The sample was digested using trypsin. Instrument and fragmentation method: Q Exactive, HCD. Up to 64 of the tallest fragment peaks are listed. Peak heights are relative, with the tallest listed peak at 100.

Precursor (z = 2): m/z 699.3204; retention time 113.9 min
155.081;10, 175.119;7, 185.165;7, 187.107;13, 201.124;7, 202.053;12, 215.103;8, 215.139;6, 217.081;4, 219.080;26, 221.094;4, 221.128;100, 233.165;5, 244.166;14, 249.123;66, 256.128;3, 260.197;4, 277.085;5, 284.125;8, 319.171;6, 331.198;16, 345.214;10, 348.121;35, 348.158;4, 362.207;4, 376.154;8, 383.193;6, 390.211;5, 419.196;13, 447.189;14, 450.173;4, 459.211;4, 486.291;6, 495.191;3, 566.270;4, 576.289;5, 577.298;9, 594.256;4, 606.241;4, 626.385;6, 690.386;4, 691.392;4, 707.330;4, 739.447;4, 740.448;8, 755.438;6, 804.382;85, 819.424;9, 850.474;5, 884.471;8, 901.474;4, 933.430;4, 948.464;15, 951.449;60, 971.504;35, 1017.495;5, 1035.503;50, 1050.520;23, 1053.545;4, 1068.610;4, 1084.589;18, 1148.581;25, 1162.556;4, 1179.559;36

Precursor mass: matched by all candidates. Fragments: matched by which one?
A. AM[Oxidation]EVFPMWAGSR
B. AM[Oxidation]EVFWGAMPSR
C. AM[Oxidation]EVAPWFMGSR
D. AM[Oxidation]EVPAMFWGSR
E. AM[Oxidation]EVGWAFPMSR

It's A: AM[Oxidation]EVFPMWAGSR. Matched fragment ions of the b and y series: 13 for A, 9 for B, 8 for C, 8 for D and 7 for E.

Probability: 99%
Fragment assignments:
155.081: b2-CH4SO
175.119: y1
219.080: b2
284.125: b3-CH4SO
319.171: y3
348.121: b3
376.154: internal M[Oxidation]EV
383.193: b4-CH4SO
390.211: y4
419.196: a4
447.189: b4
576.289: y5
594.256: b5
707.330: y6
804.382: y7
933.430: y8-H2O
951.449: y8
1050.520: y9
1179.559: y10
Probable second peptide in the scan: TFISEELM[Oxidation]VSPK, charge 2, m/z 698.85; its peaks: y2 244.166, b2 249.123, y3 331.198, b3 362.207, y5 577.298, y6 690.386, y7 819.424, y8 948.464, y9 1035.503, y10 1148.581